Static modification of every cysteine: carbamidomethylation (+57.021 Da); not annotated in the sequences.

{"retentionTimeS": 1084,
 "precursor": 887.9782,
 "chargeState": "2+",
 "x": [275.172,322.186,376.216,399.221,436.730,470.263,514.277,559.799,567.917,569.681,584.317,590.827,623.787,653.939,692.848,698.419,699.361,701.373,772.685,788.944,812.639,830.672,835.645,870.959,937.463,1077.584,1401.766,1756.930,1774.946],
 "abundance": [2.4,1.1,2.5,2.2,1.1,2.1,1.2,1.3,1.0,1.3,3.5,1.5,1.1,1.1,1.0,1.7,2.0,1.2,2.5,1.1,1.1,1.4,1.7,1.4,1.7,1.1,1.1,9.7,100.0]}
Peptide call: VKLENDHEIIAHTAGK
Probability correct: 90%
PTMs: none; Share of listed intensity explained: 8%; Bonds covered: 5 of 15; From protein: Translation initiation factor IF-1 (infA, Q9A5V4); Residues: 24-39; Taxon: Caulobacter vibrioides
Assignments: 275.172 y3; 376.216 y4; 470.263 y9^2+; 584.317 y6; 699.361 b6

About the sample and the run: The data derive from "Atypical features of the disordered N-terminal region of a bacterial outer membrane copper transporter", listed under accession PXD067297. Sample: Caulobacter vibrioides NA1000. Sample details: strain: NA1000; medium: PYE. The peptides result from digestion with trypsin. These spectra were measured on timsTOF Pro.